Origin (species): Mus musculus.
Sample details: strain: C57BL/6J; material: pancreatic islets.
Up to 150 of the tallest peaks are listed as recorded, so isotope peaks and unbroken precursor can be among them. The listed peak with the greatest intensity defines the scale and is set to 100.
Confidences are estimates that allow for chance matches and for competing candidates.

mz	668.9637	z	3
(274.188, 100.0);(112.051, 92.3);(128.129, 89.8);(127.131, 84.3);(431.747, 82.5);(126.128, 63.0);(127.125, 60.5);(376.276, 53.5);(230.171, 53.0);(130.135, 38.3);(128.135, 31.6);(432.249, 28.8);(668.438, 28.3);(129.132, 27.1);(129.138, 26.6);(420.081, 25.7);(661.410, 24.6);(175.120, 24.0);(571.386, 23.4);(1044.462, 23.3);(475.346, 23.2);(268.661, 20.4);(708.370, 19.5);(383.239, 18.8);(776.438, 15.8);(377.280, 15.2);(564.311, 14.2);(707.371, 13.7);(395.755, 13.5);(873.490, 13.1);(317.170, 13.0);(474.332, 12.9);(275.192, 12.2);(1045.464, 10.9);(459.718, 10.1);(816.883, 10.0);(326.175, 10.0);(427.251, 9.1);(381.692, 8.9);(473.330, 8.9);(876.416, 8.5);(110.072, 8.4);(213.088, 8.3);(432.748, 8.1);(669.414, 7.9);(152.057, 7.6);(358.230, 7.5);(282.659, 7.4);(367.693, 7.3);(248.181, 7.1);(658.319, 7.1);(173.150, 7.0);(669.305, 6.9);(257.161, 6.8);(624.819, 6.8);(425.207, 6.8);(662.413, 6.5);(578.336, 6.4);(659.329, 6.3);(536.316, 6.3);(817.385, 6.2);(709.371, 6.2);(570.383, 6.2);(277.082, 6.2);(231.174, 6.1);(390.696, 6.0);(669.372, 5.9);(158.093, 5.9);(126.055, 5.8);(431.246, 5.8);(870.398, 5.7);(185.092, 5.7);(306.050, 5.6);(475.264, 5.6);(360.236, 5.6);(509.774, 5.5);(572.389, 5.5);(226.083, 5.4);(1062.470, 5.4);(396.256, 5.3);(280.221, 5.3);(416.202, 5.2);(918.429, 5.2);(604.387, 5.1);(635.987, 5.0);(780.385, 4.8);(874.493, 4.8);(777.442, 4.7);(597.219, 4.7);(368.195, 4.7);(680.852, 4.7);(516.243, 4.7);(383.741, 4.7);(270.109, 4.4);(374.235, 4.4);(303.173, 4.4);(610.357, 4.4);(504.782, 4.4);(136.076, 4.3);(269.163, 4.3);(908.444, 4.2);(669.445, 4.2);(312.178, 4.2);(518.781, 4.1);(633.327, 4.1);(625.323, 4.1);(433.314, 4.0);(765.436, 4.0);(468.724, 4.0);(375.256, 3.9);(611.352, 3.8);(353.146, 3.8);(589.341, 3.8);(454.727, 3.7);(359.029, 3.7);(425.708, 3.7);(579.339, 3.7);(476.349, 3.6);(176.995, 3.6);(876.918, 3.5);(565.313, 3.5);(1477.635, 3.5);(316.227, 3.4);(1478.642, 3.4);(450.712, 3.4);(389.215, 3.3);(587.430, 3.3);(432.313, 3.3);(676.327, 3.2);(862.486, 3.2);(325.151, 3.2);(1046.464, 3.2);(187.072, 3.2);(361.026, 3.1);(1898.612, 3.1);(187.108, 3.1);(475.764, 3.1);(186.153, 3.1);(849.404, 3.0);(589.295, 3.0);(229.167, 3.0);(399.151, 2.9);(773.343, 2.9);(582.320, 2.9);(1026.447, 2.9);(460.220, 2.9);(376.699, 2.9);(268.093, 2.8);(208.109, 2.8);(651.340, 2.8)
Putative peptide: [TMT6plex]-QS[Phospho]HSESS[Phospho]PDGEVK[TMT6plex]
Estimated probability: 70%
Next best: [TMT6plex]-QS[Phospho]HSES[Phospho]SPDGEVK[TMT6plex] - 30%
Source protein: Serine/arginine repetitive matrix protein 2 (Srrm2, Q8BTI8)
Position in protein: 845-857
Matched peaks under the best match:
  376.276 y1
  475.346 y2
  604.387 y3
  661.410 y4
  776.438 y5
  873.490 y6
  358.230 b1
  427.251 b2-H3PO4
  564.311 b3-H3PO4
  282.659 b3-H3PO4^2+
  651.340 b4-H3PO4
  326.175 b4-H3PO4^2+
  780.385 b5-H3PO4
  390.696 b5-H3PO4^2+
  110.072 imm. H
  230.171 tag ion
  126.128 reporter
  127.125 reporter
  127.131 reporter
  128.129 reporter
  128.135 reporter
  129.132 reporter
  129.138 reporter
  130.135 reporter
  231.174 tag ion M+1
  377.280 y1 M+1
  476.349 y2 M+1
  565.313 b3-H3PO4 M+1
  662.413 y4 M+1
  777.442 y5 M+1
  874.493 y6 M+1